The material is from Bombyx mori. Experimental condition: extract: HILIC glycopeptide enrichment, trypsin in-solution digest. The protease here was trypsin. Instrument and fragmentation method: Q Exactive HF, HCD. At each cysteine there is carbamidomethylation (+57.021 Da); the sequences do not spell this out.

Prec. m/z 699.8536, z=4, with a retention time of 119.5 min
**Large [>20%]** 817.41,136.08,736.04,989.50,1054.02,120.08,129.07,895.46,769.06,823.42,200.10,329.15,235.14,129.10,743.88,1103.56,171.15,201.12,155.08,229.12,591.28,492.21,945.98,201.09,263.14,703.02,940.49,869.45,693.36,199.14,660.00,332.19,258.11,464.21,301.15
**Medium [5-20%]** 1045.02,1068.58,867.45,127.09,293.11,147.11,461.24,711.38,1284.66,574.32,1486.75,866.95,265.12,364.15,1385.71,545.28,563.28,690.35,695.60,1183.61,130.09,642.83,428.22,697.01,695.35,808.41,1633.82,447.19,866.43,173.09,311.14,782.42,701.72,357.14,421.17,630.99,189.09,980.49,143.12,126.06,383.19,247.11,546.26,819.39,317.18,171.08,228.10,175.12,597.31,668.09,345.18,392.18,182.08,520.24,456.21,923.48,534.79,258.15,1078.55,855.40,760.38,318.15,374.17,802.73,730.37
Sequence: AGAEYVVESTGVFTTTDKASAHLEGGAK [confident]
Modified residues: none; Molecular formula: C121H190N32O44; Mass error: +8.5 ppm; Intensity explained: 88%; Bond coverage: 24 of 27; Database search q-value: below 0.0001; Precursor neutral mass: 2795.385 Da
Peak identities: 147.11 -> y1, 332.19 -> y4, 461.24 -> y5, 574.32 -> y6, 711.38 -> y7, 782.42 -> y8, 869.45 -> y9, 940.49 -> y10, 1068.58 -> y11, 534.79 -> y11++, 1183.61 -> y12, 1284.66 -> y13, 642.83 -> y13++, 1385.71 -> y14, 693.36 -> y14++, 1486.75 -> y15, 743.88 -> y15++, 1633.82 -> y16, 817.41 -> y16++, 545.28 -> y16+++, 866.95 -> y17++, 895.46 -> y18++, 597.31 -> y18+++, 945.98 -> y19++, 630.99 -> y19+++, 989.50 -> y20++, 660.00 -> y20+++, 1054.02 -> y21++, 703.02 -> y21+++, 1103.56 -> y22++, 736.04 -> y22+++, 769.06 -> y23+++, 823.42 -> y24+++, 866.43 -> y25+++, 129.07 -> b2, 200.10 -> b3, 329.15 -> b4, 492.21 -> b5, 591.28 -> b6, 690.35 -> b7, 819.39 -> b8, 129.10 -> y1-H2O, 130.09 -> y1-NH3, 201.12 -> y2-NH3, 258.15 -> y3-NH3, 808.41 -> y16-H2O++, 980.49 -> y20-H2O++, 1045.02 -> y21-H2O++, 311.14 -> b4-H2O, 301.15 -> a4, 464.21 -> a5, 563.28 -> a6, 695.35 -> precursor-H2O++++, 695.60 -> precursor-NH3++++, 171.08 -> internal-ST-H2O, 171.15 -> internal-VV-CO, 173.09 -> internal-AE-CO, 189.09 -> internal-ST, 199.14 -> internal-VV, 201.09 -> internal-AE, 229.12 -> internal-VE, 235.14 -> internal-YV-CO, 258.11 -> internal-GAE, 263.14 -> internal-YV, 265.12 -> internal-EY-CO, 293.11 -> internal-EY, 345.18 -> internal-TDK, 364.15 -> internal-AEY, 374.17 -> internal-EYV-H2O, 392.18 -> internal-EYV, 421.17 -> internal-GAEY, 120.08 -> imm F, 136.08 -> imm Y, 867.45 -> y17++ M+1